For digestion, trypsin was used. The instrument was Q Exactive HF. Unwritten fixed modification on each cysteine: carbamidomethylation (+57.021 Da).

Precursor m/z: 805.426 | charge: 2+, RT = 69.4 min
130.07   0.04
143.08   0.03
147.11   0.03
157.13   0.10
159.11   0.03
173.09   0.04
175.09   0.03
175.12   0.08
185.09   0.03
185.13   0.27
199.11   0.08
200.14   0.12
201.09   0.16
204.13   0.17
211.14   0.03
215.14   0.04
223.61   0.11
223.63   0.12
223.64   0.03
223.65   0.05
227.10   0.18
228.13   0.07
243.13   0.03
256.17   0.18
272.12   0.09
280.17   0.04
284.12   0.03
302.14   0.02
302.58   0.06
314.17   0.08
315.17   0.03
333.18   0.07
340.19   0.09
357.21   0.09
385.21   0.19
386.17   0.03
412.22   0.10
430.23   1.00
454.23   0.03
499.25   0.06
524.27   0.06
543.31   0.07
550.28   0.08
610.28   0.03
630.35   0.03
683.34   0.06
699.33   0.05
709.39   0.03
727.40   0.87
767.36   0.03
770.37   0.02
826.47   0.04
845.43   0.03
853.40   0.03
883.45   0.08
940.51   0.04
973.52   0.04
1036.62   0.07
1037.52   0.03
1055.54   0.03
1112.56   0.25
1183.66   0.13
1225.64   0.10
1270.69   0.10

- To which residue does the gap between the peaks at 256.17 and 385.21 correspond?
  Peak-to-peak difference 129.04; matches glutamate (E), residue mass 129.04.

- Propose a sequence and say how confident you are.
  LAAELGDNVPSLPEGK
Conf.: 99%

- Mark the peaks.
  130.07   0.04 [unknown]
143.08   0.03 [int AA]
147.11   0.03 [y1]
157.13   0.10 [a2]
159.11   0.03 [unknown]
173.09   0.04 [int AE-CO]
175.09   0.03 [unknown]
175.12   0.08 [unknown]
185.09   0.03 [int PS]
185.13   0.27 [b2]
199.11   0.08 [int PE-CO]
200.14   0.12 [unknown]
201.09   0.16 [int AE]
204.13   0.17 [y2]
211.14   0.03 [int LP]
215.14   0.04 [int EL-CO]
223.61   0.11 [unknown]
223.63   0.12 [unknown]
223.64   0.03 [unknown]
223.65   0.05 [unknown]
227.10   0.18 [int PE]
228.13   0.07 [unknown]
243.13   0.03 [int EL]
256.17   0.18 [b3]
272.12   0.09 [int AAE]
280.17   0.04 [unknown]
284.12   0.03 [int PEG]
302.14   0.02 [unknown]
302.58   0.06 [unknown]
314.17   0.08 [int AEL]
315.17   0.03 [y3-H2O]
333.18   0.07 [y3]
340.19   0.09 [int LPE]
357.21   0.09 [a4]
385.21   0.19 [b4]
386.17   0.03 [int GDNV]
412.22   0.10 [y4-H2O]
430.23   1.00 [y4]
454.23   0.03 [unknown]
499.25   0.06 [unknown]
524.27   0.06 [int PSLPE]
543.31   0.07 [y5]
550.28   0.08 [unknown]
610.28   0.03 [unknown]
630.35   0.03 [y6]
683.34   0.06 [unknown]
699.33   0.05 [unknown]
709.39   0.03 [y7-H2O]
727.40   0.87 [y7]
767.36   0.03 [b8-NH3]
770.37   0.02 [unknown]
826.47   0.04 [y8]
845.43   0.03 [unknown]
853.40   0.03 [unknown]
883.45   0.08 [b9]
940.51   0.04 [y9]
973.52   0.04 [unknown]
1036.62   0.07 [unknown]
1037.52   0.03 [y10-H2O]
1055.54   0.03 [y10]
1112.56   0.25 [y11]
1183.66   0.13 [unknown]
1225.64   0.10 [y12]
1270.69   0.10 [unknown]

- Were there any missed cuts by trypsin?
  Zero.

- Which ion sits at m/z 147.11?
  Assignment for m/z 147.11: y1, i.e. the last residue (K), charge 1+.

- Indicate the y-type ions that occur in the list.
  y1, y2, y3, y4, y5, y6, y7, y8, y9, y10, y11 and y12.